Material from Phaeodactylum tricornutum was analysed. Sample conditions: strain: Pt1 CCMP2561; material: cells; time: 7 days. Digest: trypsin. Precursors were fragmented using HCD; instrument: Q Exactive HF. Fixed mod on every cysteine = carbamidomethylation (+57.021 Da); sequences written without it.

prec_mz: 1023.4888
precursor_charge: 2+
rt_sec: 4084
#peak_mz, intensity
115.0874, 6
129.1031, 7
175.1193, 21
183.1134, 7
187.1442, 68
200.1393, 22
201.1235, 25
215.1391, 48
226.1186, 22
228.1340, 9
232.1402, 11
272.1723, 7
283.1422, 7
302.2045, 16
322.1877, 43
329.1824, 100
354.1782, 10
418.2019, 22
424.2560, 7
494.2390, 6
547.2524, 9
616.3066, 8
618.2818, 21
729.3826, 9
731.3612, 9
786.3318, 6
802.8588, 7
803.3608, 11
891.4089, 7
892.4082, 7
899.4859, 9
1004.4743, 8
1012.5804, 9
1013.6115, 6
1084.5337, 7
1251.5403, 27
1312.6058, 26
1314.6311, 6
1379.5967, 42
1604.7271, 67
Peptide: TINLPQGASCLCLAEGEGR
Assignment confidence: 0.99
Runners-up: n/a
Modified residues: only the fixed ones | Formula: C83H140N26O30S2 | Source protein: Methyltransferase domain-containing protein (PHATRDRAFT_56585, B7GA15) | Organism: Phaeodactylum tricornutum | Stretches of unproven order: T1-I2, P5-Q6, G7-A8, S9-C10, G16-E17
Annotation:
  329.1824 b3
  187.1442 a2
  1604.7271 y15
  215.1391 b2
  1379.5967 y13
  1251.5403 y11
  418.2019 y4
  226.1186 internal PQ
  200.1393 internal IN-CO
  618.2818 y6
  175.1193 y1
  232.1402 y2
  803.3608 y15++ isotope
  354.1782 internal PQGA
  228.1340 internal IN
  547.2524 y5
  731.3612 y7
  1004.4743 y9
  424.2560 b4-H2O
  802.8588 y15++
  892.4082 y8 isotope
  891.4089 y8
  494.2390 y9-NH3++